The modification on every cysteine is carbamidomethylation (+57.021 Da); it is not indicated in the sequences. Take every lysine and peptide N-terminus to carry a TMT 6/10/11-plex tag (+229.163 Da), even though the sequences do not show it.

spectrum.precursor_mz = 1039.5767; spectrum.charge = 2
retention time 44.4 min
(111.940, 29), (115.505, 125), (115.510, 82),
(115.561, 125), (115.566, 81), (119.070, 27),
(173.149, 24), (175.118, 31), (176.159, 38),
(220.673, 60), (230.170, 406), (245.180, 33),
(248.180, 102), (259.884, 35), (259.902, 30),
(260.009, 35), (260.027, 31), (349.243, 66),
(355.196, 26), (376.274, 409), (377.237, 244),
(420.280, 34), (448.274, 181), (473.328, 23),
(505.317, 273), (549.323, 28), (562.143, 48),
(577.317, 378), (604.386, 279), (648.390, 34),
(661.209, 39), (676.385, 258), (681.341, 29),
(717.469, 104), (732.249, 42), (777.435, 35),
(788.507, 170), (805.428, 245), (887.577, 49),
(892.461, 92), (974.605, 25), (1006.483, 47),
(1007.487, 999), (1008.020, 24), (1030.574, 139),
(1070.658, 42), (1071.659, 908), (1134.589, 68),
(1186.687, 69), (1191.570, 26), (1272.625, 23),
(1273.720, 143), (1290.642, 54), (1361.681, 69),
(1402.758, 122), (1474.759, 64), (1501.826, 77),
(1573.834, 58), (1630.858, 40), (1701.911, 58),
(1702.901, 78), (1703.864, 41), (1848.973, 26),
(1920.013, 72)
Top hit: FAEVESDPSVAIVEK
Chance of being right: 99%
PTMs: only the fixed ones
Molecular formula: C88[13C]8H154N18[15N]2O30
Precursor error: +1.9 ppm
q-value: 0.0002
Measured neutral mass: 2077.139 Da
Residues the ladder does not order: none
Fragment matches: 376.274 y1 +K, 505.317 y2 +E, 604.386 y3 +V, 717.469 y4 +I, 788.507 y5 +A, 887.577 y6 +V, 974.605 y7 +S, 1071.659 y8 +P, 1186.687 y9 +D, 1273.720 y10 +S, 1402.758 y11 +E, 1501.826 y12 +V, 1630.858 y13 +E, 1701.911 y14 +A, 377.237 b1 +F, 448.274 b2 +A, 577.317 b3 +E, 676.385 b4 +V, 805.428 b5 +E, 892.461 b6 +S, 1007.487 b7 +D, 1191.570 b9 +PS, 1290.642 b10 +V, 1361.681 b11 +A, 1474.759 b12 +I, 1573.834 b13 +V, 1272.625 b10-18, 349.243 a1, 420.280 a2, 549.323 a3, 648.390 a4, 777.435 a5, 1030.574 p-18^2, 355.196 internal PSVA, 230.170 whole tag, 1702.901 y14 isotope

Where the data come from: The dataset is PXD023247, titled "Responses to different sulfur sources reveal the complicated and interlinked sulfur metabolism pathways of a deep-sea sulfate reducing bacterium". Source organism: Oceanidesulfovibrio marinus. Sample conditions: run type: fraction series; strain: CS1; material: cells. The protease here was trypsin. Recorded with HCD fragmentation (instrument: Q Exactive Plus).